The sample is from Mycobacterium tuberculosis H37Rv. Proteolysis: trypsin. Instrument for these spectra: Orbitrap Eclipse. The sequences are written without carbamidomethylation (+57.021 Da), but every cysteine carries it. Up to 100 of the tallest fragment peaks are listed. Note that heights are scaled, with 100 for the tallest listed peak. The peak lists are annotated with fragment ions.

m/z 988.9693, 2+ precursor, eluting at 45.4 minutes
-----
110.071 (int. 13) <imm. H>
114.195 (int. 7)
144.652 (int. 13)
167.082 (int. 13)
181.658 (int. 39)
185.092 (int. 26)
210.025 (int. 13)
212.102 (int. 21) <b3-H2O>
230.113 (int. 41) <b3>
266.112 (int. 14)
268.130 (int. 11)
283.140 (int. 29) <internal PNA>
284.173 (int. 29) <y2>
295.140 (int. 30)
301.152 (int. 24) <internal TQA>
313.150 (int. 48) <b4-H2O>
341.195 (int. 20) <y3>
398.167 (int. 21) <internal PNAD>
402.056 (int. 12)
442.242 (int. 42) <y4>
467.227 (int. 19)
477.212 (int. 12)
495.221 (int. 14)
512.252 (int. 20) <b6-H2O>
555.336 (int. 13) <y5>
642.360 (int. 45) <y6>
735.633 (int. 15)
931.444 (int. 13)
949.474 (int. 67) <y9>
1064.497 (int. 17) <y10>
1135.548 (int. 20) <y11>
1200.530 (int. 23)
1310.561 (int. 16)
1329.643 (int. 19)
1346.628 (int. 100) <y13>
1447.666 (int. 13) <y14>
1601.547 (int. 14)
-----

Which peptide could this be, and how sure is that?
AGTTQATPNADGSYSLTGHK
Reliability: high

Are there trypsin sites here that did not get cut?
No, none.

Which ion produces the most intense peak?
m/z: 1346.628 | Ion: y13 | Description: the last 13 residues (PNADGSYSLTGHK), charge 1+

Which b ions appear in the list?
b3.